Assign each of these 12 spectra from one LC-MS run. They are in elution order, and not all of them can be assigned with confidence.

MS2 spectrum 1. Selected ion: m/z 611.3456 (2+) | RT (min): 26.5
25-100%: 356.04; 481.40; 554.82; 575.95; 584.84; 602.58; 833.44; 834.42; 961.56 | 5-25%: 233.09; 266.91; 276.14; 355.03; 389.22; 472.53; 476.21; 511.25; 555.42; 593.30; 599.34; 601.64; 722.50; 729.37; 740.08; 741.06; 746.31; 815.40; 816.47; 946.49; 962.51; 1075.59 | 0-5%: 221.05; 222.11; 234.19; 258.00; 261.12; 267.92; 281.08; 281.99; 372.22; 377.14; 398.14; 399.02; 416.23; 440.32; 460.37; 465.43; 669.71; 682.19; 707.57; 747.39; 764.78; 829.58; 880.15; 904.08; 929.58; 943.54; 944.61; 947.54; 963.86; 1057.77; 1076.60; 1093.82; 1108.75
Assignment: IFKSQGTALEK
Match probability: 0.99
Alternatives: nothing close
Modified residues: none
Mass error: +0.1 ppm
Assigned peaks: a2 = 233.09 | b2 = 261.12 | y2 = 276.14 | y5^2 = 281.08 | y3 or b3 = 389.22 | y4 = 460.37 | y9-H2O^2 = 472.53 | b4 = 476.21 | y9^2 = 481.40 | y10^2 = 554.82 | precursor-H2O^2 = 602.58 | y7-NH3 = 729.37 | y7 = 746.31 | y7 M+1 = 747.39 | b8-H2O or y8-H2O = 815.40 | y8 = 833.44 | y8 M+1 = 834.42 | y9-H2O = 943.54 | b9 = 946.49 | b9 M+1 = 947.54 | y9 = 961.56 | y9 M+1 = 962.51 | b10 = 1075.59 | b10 M+1 = 1076.60

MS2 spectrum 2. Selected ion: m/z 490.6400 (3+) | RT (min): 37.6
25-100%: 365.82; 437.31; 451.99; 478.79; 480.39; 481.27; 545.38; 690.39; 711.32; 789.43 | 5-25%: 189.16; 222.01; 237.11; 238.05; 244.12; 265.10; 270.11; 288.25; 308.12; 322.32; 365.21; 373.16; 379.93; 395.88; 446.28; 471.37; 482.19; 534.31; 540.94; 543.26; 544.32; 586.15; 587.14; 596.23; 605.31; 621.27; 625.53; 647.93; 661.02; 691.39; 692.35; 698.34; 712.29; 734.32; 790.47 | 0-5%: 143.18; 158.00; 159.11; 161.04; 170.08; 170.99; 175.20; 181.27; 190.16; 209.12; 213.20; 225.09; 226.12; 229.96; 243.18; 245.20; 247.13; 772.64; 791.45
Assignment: no peptide assigned

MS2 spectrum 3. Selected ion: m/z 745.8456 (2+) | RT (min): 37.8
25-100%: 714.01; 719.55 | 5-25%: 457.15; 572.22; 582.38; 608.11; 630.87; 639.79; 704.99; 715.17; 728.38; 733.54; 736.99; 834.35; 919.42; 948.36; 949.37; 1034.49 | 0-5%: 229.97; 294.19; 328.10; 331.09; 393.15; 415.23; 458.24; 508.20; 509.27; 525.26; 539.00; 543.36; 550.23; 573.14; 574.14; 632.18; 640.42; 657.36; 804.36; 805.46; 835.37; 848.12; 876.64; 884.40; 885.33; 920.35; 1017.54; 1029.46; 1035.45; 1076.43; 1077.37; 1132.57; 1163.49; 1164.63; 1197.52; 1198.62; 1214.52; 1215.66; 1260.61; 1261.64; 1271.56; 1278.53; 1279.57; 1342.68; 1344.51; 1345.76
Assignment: LVDSKNFDDYM(+15.99)K
Match probability: 0.99
Alternatives: nothing close
Modified residues: oxidation on M11
Mass error: +0.5 ppm
Assigned peaks: b3 = 328.10 | b4 = 415.23 | y3 = 457.15 | y3 M+1 = 458.24 | b5-H2O = 525.26 | b5 = 543.36 | y4 = 572.22 | y4 M+1 = 573.14 | y9^2 = 582.38 | y10-H2O^2 = 630.87 | y10^2 = 639.79 | b6-NH3 = 640.42 | b6 = 657.36 | precursor-H2O^2 = 736.99 | b7 = 804.36 | b7 M+1 = 805.46 | y6 = 834.35 | y6 M+1 = 835.37 | b8 = 919.42 | b8 M+1 = 920.35 | y7 = 948.36 | y7 M+1 = 949.37 | b9 = 1034.49 | b9 M+1 = 1035.45 | y8 = 1076.43 | y8 M+1 = 1077.37 | y9 = 1163.49 | y9 M+1 = 1164.63 | b10 = 1197.52 | b10 M+1 = 1198.62 | y10 = 1278.53 | y10 M+1 = 1279.57 | b11 = 1344.51

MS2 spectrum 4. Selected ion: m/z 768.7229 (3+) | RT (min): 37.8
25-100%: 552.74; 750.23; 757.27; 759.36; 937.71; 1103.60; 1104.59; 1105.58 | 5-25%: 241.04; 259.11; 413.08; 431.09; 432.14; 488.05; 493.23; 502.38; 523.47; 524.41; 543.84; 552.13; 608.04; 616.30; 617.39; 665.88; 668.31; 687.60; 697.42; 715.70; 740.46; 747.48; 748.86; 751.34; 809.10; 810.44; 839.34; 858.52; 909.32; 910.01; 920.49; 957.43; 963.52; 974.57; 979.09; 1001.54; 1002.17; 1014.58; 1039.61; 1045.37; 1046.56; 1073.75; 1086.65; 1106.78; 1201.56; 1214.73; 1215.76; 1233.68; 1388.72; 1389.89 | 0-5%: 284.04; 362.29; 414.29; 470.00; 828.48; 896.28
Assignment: NTSKGTVTGQVQGPEEKVDAMK
Match probability: 0.99
Alternatives: nothing close
Modified residues: none
Mass error: +1.8 ppm
Assigned peaks: b4-H2O = 413.08 | b4 = 431.09 | b4 M+1 = 432.14 | y10^2 = 552.74 | y11^2 = 616.30 | y12^2 = 665.88 | y19^3 = 668.31 | y20^3 = 697.42 | y15^2 = 809.10 | b9-H2O = 828.48 | y16^2 = 858.52 | y18^2 = 937.71 | b10-NH3 = 957.43 | b10 = 974.57 | y19^2 = 1001.54 | y20^2 = 1045.37 | b11 = 1073.75 | y21-H2O^2 or y10-NH3 = 1086.65 | y10 = 1103.60 | b12 = 1201.56

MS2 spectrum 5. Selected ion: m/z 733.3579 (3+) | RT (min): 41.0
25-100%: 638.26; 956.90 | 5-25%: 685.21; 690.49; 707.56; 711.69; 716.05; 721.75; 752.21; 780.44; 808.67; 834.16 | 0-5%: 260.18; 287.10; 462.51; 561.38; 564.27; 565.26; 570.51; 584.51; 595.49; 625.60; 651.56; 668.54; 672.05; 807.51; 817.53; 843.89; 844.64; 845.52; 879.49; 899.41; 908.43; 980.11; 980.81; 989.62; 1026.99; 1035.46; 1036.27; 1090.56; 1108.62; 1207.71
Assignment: GAGTPQALAEDSASTEKPPGEGK
Match probability: 0.90
Alternatives: nothing close
Modified residues: none
Mass error: +0.9 ppm
Assigned peaks: b4 = 287.10 | y19^3 = 638.26 | y14-H2O^2 = 707.56 | y14^2 = 716.05 | y15^2 = 752.21 | y16^2 = 808.67 | y17^2 = 843.89 | b10-NH3 = 879.49 | y18^2 = 908.43 | y19^2 = 956.90 | y21^2 = 1035.46

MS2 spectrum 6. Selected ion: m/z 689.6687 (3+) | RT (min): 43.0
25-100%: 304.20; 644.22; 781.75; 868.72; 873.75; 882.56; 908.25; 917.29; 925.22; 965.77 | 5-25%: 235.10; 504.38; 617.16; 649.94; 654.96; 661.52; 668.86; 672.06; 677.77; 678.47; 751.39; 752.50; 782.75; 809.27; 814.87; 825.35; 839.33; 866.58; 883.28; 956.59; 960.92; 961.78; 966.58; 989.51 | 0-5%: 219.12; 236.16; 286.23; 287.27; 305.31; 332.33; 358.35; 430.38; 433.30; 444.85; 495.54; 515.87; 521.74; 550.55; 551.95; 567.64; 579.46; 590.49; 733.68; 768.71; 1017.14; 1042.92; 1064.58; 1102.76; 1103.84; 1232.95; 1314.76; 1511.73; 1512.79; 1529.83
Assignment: HPTDLDASKITHGQFDER
Match probability: 0.99
Alternatives: nothing close
Modified residues: none
Mass error: +1.2 ppm
Assigned peaks: b2 = 235.10 | y2-NH3 = 287.27 | y2 = 304.20 | y7^2 = 444.85 | b15^3 = 550.55 | y9^2 = 551.95 | b11^2 = 590.49 | y17^3 = 644.22 | b12-H2O^2 = 649.94 | b13-H2O^2 = 678.47 | y6 = 751.39 | y13^2 = 752.50 | y14^2 = 809.27 | b15^2 = 825.35 | y15^2 = 866.58 | b16-H2O^2 = 873.75 | b16^2 = 882.56 | y16-H2O^2 = 908.25 | y16^2 = 917.29 | y17-H2O^2 = 956.59 | y17^2 = 965.77 | y8 = 989.51 | y9 = 1102.76 | y9 M+1 = 1103.84

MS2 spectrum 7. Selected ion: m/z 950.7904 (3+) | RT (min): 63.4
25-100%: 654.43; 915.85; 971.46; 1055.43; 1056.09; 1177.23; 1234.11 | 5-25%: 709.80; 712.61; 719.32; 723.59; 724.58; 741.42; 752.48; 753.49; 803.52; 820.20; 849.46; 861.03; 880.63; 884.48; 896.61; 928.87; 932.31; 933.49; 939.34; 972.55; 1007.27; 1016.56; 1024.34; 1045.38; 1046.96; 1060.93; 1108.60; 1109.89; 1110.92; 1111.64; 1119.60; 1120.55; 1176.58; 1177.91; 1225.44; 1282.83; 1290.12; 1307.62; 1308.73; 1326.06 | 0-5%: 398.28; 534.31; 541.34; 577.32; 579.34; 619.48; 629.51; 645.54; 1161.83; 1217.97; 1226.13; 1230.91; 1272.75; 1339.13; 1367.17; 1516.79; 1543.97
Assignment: EAALNNQPM(+15.99)QVMAEPSNEPAPALFHK
Match probability: 0.70
Alternatives: EAALNNQPMQVM(+15.99)AEPSNEPAPALFHK (confidence 0.15)
Same sequence; the site is what is uncertain.
Assigned peaks under the best match: y12^2 = 654.43 | y6 = 712.61 | b7 = 741.42 | y15^2 = 820.20 | y8 = 880.63 | y24^3 = 884.48 | y17^2 = 933.49 | y18^2 = 1007.27 | y19^2 = 1055.43 | b20-H2O^2 = 1060.93 | y20^2 = 1119.60 | y21^2 = 1176.58 | y23^2 = 1290.12 | y12 = 1307.62 | y12 M+1 = 1308.73

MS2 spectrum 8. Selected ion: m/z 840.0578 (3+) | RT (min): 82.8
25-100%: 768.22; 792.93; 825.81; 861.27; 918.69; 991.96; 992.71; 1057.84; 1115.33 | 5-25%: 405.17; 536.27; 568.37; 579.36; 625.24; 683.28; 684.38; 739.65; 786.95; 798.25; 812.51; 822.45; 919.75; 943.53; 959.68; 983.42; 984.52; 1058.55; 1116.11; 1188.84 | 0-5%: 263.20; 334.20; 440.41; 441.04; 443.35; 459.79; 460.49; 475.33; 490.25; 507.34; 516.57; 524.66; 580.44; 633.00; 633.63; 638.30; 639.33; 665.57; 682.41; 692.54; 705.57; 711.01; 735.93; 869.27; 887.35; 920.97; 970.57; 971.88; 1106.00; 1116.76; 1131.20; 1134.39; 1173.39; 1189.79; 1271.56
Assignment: AAFDMFDADGGGDISVKELGTVM(+15.99)R
Match probability: 0.99
Alternatives: nothing close
Modified residues: oxidation on M23
Mass error: -0.0 ppm
Assigned peaks: b4 = 405.17 | y8^2 = 475.33 | b5 = 536.27 | y10^2 or y17-H2O^3 = 568.37 | y5 = 579.36 | y12^2 = 682.41 | b6 = 683.28 | b6 M+1 = 684.38 | y13^2 = 711.01 | b15^2 = 735.93 | y14^2 = 739.65 | y15^2 = 768.22 | y22-H2O^3 = 786.95 | y22^3 = 792.93 | b7 = 798.25 | y16^2 = 825.81 | y17^2 = 861.27 | b8 = 869.27 | y18^2 = 918.69 | b19^2 = 970.57 | y19-NH3^2 or y19-H2O^2 = 983.42 | y19^2 = 991.96 | y20^2 = 1057.84 | y21^2 = 1115.33 | y22^2 = 1188.84

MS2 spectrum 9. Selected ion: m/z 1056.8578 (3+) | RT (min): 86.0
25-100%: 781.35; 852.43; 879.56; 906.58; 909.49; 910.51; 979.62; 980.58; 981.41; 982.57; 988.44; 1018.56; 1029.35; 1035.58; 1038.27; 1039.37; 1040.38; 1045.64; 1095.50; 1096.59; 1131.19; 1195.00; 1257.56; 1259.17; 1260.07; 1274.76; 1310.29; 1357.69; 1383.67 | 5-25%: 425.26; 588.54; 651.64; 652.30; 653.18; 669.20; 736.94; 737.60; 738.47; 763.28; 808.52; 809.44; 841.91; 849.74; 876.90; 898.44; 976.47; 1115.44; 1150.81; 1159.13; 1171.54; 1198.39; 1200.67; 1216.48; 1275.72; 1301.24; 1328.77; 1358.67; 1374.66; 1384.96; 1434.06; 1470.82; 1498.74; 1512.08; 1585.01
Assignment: QGEEFEQKIGQPTLLLYVDAGAETM(+15.99)TQR
Match probability: 0.99
Alternatives: nothing close
Modified residues: oxidation on M25
Mass error: +2.2 ppm
Assigned peaks: y5 = 652.30 | b13^2 = 736.94 | y6 = 781.35 | y7 = 852.43 | b16^2 = 906.58 | y8 = 909.49 | y8 M+1 = 910.51 | b8 = 976.47 | y9 = 980.58 | y9 M+1 = 981.41 | b17^2 = 988.44 | y10 = 1095.50 | y10 M+1 = 1096.59 | b21^2 = 1159.13 | b22^2 = 1195.00 | b11-NH3 = 1257.56 | b23^2 = 1259.17 | b11 = 1274.76 | b11 M+1 = 1275.72 | y12 = 1357.69 | y12 M+1 = 1358.67 | b25^2 = 1383.67 | b26^2 = 1434.06 | y13 = 1470.82

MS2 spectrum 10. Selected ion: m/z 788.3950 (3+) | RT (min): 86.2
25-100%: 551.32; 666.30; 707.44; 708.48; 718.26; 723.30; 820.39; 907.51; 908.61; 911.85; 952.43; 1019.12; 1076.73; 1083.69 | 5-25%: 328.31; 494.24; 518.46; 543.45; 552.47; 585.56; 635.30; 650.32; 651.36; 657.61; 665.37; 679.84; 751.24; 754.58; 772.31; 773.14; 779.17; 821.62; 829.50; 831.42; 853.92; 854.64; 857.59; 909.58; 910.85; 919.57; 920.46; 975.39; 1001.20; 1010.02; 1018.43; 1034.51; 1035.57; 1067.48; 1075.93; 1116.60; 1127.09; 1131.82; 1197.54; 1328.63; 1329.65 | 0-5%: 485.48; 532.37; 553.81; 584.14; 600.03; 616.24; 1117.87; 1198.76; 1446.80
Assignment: LVDSKNFDDYMKSLGVGFATR
Match probability: 0.99
Alternatives: nothing close
Modified residues: none
Mass error: +0.2 ppm
Assigned peaks: b3 = 328.31 | y4 = 494.24 | y10^2 = 518.46 | b5 = 543.45 | y5 = 551.32 | y5 M+1 = 552.47 | y11^2 = 584.14 | y6 = 650.32 | y7 = 707.44 | y7 M+1 = 708.48 | y13^2 = 723.30 | b13^2 = 772.31 | y8 = 820.39 | y15^2 = 853.92 | b15^2 = 857.59 | y9 = 907.51 | y9 M+1 = 908.61 | y16^2 = 910.85 | b8 = 919.57 | b8 M+1 = 920.46 | y17^2 = 975.39 | y18^2 = 1018.43 | b9 = 1034.51 | y10 = 1035.57 | y19-NH3^2 or y19-H2O^2 = 1067.48 | y19^2 = 1075.93 | y20-H2O^2 = 1116.60 | b10 = 1197.54 | b11 = 1328.63

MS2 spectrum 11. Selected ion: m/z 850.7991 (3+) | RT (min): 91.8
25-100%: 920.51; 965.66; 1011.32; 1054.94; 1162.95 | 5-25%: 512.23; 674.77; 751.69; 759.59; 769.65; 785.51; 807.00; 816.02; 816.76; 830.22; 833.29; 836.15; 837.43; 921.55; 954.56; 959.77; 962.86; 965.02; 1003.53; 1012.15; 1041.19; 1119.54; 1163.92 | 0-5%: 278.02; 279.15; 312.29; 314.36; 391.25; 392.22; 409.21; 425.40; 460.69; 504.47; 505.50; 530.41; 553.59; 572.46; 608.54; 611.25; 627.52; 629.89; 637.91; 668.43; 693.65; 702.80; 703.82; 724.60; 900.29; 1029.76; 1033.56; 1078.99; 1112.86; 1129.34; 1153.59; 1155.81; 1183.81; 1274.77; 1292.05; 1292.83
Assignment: ILSESPPPARLDIQLPVISDDFK
Match probability: 0.99
Alternatives: nothing close
Modified residues: none
Mass error: +0.5 ppm
Assigned peaks: y3-H2O = 391.25 | y3 = 409.21 | y8^2 = 460.69 | b5-H2O = 512.23 | b5 = 530.41 | y5 = 611.25 | y11^2 = 637.91 | y18^3 = 674.77 | b14^2 = 759.59 | b15-H2O^2 = 807.00 | b15^2 = 816.02 | y14^2 = 830.22 | y8 = 920.51 | y8 M+1 = 921.55 | y17^2 = 962.86 | y18^2 = 1011.32 | y9 = 1033.56 | y19^2 = 1054.94 | y20^2 = 1119.54 | b21^2 = 1129.34 | y21-H2O^2 = 1153.59 | y21^2 = 1162.95 | y11 = 1274.77

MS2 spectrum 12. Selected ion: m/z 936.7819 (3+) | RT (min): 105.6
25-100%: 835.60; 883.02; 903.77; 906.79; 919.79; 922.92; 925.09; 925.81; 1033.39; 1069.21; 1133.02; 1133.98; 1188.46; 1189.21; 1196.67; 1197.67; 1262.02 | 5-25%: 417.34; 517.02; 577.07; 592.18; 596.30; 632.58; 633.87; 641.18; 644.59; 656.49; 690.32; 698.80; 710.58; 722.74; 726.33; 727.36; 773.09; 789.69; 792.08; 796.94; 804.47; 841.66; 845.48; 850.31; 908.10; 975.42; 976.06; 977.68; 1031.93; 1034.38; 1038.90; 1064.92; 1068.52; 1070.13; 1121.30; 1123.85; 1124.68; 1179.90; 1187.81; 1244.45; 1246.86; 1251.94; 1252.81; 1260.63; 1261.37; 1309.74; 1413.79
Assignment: QC(+57.02)QQQADEVTEIMLNNFDKVLER
Match probability: 0.99
Alternatives: nothing close
Modified residues: carbamidomethylation on C2
Mass error: +0.7 ppm
Assigned peaks: y3 or b3 = 417.34 | y5 = 644.59 | y11^2 = 690.32 | b6-NH3 = 727.36 | y7 = 906.79 | y17^2 = 1033.39 | y19^2 = 1133.02 | b20-H2O^2 or y20-H2O^2 = 1187.81 | b20^2 or y20^2 = 1196.67 | b21-H2O^2 = 1244.45 | y21^2 = 1260.63

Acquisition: The proteins underwent trypsin digestion. Fragment tolerance: 0.5 m/z.